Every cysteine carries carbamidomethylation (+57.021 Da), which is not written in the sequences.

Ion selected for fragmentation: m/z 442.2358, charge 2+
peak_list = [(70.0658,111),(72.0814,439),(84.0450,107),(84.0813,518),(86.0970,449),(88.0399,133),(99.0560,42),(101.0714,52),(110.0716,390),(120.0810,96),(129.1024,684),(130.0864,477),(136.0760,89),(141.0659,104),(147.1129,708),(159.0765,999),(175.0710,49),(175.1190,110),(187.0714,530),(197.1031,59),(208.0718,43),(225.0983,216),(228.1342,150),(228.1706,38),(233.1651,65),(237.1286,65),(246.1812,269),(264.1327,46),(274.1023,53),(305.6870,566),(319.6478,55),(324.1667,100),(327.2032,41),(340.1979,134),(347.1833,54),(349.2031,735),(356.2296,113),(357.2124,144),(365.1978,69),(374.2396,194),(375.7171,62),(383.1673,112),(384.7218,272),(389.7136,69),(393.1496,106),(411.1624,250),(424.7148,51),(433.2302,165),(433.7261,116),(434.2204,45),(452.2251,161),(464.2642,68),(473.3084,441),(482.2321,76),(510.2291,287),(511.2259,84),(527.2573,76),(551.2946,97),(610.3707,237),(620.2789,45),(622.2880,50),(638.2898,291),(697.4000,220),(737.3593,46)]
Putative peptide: DASHVQVK
Posterior probability: 0.99
Chemical formula: C37H62N12O13 | Calculated mass: 882.4559 Da | Precursor neutral mass: 882.457 Da | Order taken from the database: none
Annotation:
  159.0765 a2
  349.2031 y6++
  147.1129 y1
  129.1024 y1-H2O
  305.6870 y5++
  187.0714 b2
  84.0813 imm K-NH3
  130.0864 y1-NH3
  473.3084 y4
  72.0814 imm V
  110.0716 imm H
  638.2898 b6
  510.2291 b5
  384.7218 y7++
  246.1812 y2
  411.1624 b4
  610.3707 y5
  697.4000 y6
  225.0983 internal SH
  374.2396 y3
  433.2302 precursor-H2O++
  452.2251 internal SHVQ
  228.1342 internal VQ
  357.2124 y3-NH3
  340.1979 y6-H2O++
  88.0399 a1
  433.7261 precursor-NH3++
  356.2296 y3-H2O
  383.1673 a4
  84.0450 imm Q-NH3
  393.1496 b4-H2O
  324.1667 internal SHV
  482.2321 a5
  464.2642 internal HVQV
  375.7171 y7-H2O++
  197.1031 internal SH-CO
  319.6478 b6++
  274.1023 b3
  101.0714 imm Q
  737.3593 b7
  620.2789 b6-H2O
  327.2032 internal VQV
  228.1706 y2-H2O

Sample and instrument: The analysed material came from Segatella baroniae B14. Enzyme used for proteolysis: trypsin. Tandem mass spectra were obtained on Q Exactive HF by means of HCD fragmentation.